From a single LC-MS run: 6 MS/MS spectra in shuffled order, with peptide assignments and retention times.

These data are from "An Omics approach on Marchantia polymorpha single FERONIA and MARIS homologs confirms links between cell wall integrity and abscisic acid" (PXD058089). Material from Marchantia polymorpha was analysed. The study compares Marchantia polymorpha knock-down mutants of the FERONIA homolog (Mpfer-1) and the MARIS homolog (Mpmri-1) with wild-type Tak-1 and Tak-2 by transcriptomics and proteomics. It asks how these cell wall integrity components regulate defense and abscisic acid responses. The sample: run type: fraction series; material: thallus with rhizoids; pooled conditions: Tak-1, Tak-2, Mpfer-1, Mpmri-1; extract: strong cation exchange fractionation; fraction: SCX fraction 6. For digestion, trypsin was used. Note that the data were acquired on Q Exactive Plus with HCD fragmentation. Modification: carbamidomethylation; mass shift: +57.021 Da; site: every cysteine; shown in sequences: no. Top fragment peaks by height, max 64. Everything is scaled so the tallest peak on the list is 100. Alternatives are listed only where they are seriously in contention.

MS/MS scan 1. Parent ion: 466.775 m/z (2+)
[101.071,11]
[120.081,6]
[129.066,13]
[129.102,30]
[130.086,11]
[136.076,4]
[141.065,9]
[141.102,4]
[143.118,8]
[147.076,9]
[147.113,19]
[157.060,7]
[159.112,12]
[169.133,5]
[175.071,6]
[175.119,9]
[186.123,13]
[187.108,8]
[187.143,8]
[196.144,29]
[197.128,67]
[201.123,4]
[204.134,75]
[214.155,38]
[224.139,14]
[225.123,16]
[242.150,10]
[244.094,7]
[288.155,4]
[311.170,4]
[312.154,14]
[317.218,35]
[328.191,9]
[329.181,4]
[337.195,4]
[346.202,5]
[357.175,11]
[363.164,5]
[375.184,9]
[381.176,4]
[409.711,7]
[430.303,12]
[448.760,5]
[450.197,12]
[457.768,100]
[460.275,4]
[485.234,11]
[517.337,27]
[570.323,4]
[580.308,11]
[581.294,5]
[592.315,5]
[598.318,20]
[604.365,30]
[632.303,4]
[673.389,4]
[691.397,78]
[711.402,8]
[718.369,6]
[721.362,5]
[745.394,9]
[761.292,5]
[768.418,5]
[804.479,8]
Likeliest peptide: QLSSSLLGK
Confidence: 0.99
Interpreted peaks:
* 457.77 = parent-H2O++
* 691.40 = y7
* 204.13 = y2
* 214.16 = a2
* 317.22 = y3
* 129.10 = y1-H2O
* 604.37 = y6
* 517.34 = y5
* 598.32 = b6-H2O
* 147.11 = y1
* 225.12 = b2-NH3
* 312.15 = b3-NH3
* 224.14 = b2-H2O
* 186.12 = y2-H2O
* 430.30 = y4
* 101.07 = a1
* 485.23 = b5-H2O
* 130.09 = y1-NH3
* 242.15 = b2
* 375.18 = int LSSS
* 147.08 = int SS-CO
* 711.40 = b7-H2O
* 187.11 = y2-NH3
* 804.48 = y8
* 157.06 = int SS-H2O
* 175.07 = int SS
* 346.20 = y7++
* 768.42 = b8-H2O
* 288.16 = int LSS
* 201.12 = int LS
* 311.17 = b3-H2O
* 329.18 = b3
* 337.20 = y7-H2O++
* 673.39 = y7-H2O
Elution time: 48.1 minutes

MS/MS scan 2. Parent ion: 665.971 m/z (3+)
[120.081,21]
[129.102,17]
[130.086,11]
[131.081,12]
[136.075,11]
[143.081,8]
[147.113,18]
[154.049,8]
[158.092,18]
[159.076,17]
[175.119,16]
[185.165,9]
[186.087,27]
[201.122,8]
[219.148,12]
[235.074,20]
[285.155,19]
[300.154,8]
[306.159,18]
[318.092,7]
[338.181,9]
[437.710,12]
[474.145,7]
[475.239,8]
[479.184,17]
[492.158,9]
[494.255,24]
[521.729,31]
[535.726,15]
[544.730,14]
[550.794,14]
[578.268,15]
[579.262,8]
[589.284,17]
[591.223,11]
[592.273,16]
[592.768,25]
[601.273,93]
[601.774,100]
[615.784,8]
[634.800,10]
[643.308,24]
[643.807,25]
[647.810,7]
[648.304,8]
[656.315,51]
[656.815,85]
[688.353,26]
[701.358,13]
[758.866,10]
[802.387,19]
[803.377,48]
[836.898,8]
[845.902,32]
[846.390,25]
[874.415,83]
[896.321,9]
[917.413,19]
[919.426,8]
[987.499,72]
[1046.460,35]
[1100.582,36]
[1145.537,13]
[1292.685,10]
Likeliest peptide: ASM[Oxidation]SSDSDVILADVNHYR
Confidence: 0.90
Interpreted peaks:
* 874.42 = y7
* 987.50 = y8
* 803.38 = y6
* 1100.58 = y9
* 845.90 = y15++
* 688.35 = y5
* 494.26 = y8++
* 802.39 = y14++
* 158.09 = y1-NH3
* 589.28 = y4
* 159.08 = b2
* 175.12 = y1
* 550.79 = y9++
* 701.36 = y12++
* 131.08 = a2
* 437.71 = y7++
* 136.08 = Imm-Y
* 758.87 = y13++
* 896.32 = b9
* 338.18 = y2
* 300.15 = int LAD
* 475.24 = y3
* 836.90 = y15-H2O++
* 919.43 = y16++
* 318.09 = int DSD
Elution time: 74.3 minutes

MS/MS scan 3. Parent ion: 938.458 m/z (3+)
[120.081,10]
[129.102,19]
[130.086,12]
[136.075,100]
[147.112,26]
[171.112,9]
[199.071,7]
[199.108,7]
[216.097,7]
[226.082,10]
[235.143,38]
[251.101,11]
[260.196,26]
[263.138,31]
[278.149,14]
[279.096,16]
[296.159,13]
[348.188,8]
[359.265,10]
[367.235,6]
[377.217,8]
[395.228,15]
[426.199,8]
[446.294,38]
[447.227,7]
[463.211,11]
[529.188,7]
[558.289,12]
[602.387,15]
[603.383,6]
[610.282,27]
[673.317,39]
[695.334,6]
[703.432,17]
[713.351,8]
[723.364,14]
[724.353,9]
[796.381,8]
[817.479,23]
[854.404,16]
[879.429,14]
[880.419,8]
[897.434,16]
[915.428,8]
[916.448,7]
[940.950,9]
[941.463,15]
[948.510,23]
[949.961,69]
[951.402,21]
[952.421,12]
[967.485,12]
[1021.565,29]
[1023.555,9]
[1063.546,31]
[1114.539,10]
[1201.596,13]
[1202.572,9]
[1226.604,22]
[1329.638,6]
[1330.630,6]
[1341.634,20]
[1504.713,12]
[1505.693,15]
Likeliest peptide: YVYSSLTTPPTVYDYDMNTGVSVLK
Confidence: 0.99
Interpreted peaks:
* 136.08 = Imm-Y
* 949.96 = y17++
* 673.32 = int PPTVYD
* 446.29 = y4
* 235.14 = a2
* 263.14 = b2
* 1063.55 = y10
* 260.20 = y2
* 147.11 = y1
* 817.48 = y8
* 948.51 = y9
* 1226.60 = y11
* 1341.63 = y12
* 129.10 = y1-H2O
* 703.43 = y7
* 279.10 = int YD
* 897.43 = b8-H2O
* 395.23 = int PPTV
* 602.39 = y6
* 278.15 = int TPP-H2O
* 296.16 = int TPP
* 558.29 = int PPTVY
* 130.09 = y1-NH3
* 251.10 = int YS
* 359.27 = y3
* 171.11 = int TP-CO
* 940.95 = y17-H2O++
* 713.35 = b6
* 796.38 = b7-H2O
* 426.20 = b3
* 199.11 = int TP
* 216.10 = int NT
* 695.33 = b6-H2O
Elution time: 89.2 minutes

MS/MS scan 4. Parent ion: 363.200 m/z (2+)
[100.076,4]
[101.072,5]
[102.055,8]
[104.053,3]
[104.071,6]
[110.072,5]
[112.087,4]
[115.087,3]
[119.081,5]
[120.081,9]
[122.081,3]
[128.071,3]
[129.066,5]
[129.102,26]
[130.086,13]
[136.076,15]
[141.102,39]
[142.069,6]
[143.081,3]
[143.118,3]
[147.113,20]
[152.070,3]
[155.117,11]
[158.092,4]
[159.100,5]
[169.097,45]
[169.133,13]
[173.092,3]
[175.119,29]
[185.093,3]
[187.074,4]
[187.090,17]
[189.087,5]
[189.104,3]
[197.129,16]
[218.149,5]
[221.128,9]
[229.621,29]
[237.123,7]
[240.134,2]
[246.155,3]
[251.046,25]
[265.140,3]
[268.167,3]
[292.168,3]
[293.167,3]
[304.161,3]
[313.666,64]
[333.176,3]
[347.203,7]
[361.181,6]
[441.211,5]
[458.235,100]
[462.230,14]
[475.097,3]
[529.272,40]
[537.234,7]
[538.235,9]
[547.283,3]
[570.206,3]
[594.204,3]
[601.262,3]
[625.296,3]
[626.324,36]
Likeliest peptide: VPAPGER
Confidence: 0.99
Interpreted peaks:
* 458.24 = y4
* 313.67 = y6++
* 169.10 = int PA
* 529.27 = y5
* 141.10 = int PA-CO
* 626.32 = y6
* 175.12 = y1
* 229.62 = y4++
* 197.13 = b2
* 169.13 = a2
* 102.06 = Imm-E
* 361.18 = y3
* 441.21 = y4-NH3
* 158.09 = y1-NH3
* 112.09 = Imm-R-NH3
* 265.14 = y5++
* 268.17 = b3
* 304.16 = y2
Elution time: 13.1 minutes

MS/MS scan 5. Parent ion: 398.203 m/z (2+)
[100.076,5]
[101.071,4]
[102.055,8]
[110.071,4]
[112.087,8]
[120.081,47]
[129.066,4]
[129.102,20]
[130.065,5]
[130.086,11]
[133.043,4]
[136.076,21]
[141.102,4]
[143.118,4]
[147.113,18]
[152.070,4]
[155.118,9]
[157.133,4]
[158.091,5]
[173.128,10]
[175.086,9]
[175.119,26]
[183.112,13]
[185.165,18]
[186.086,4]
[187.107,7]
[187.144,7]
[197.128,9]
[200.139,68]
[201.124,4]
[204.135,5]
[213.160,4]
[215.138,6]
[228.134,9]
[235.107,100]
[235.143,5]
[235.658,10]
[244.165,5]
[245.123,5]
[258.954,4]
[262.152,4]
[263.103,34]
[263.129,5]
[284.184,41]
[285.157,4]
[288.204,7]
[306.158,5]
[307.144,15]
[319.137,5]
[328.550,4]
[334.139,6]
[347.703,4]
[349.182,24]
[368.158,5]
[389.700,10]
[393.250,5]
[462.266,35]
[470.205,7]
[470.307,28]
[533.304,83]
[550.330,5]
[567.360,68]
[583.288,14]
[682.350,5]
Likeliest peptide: DFALSSR
Confidence: 0.98
Interpreted peaks:
* 235.11 = a2
* 533.30 = y5
* 120.08 = Imm-F
* 462.27 = y4
* 263.10 = b2
* 175.12 = y1
* 349.18 = y3
* 112.09 = Imm-R-NH3
* 334.14 = b3
* 245.12 = y2-NH3
* 158.09 = y1-NH3
* 262.15 = y2
Elution time: 41.5 minutes

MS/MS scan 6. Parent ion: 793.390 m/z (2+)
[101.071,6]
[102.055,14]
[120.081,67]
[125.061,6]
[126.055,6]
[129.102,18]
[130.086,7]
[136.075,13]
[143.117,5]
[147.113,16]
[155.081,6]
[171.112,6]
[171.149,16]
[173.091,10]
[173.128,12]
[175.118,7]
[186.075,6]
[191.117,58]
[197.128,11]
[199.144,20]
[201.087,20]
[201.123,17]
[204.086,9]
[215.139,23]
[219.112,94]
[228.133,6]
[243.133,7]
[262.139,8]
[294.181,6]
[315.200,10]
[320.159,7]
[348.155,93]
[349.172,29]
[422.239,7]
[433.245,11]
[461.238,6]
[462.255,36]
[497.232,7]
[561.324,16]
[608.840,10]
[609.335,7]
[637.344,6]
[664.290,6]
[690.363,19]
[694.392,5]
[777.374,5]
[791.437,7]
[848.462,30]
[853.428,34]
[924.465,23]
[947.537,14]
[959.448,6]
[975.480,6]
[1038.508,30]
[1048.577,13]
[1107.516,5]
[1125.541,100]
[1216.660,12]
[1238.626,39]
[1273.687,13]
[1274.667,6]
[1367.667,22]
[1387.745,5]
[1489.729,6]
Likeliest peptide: FAEISNAYEVLSDK
Confidence: 0.99
Interpreted peaks:
* 1125.54 = y10
* 219.11 = b2
* 348.16 = b3
* 120.08 = Imm-F
* 191.12 = a2
* 1238.63 = y11
* 462.26 = y4
* 853.43 = y7
* 1038.51 = y9
* 349.17 = y3
* 924.47 = y8
* 215.14 = int EI-CO
* 1367.67 = y12
* 201.09 = int AE
* 690.36 = y6
* 129.10 = y1-H2O
* 201.12 = int IS
* 561.32 = y5
* 147.11 = y1
* 102.06 = Imm-E
* 136.08 = Imm-Y
* 173.13 = int IS-CO
* 433.25 = a4
* 173.09 = int AE-CO
* 262.14 = y2
* 243.13 = int EI
* 320.16 = a3
* 130.09 = y1-NH3
* 461.24 = b4
Elution time: 80.9 minutes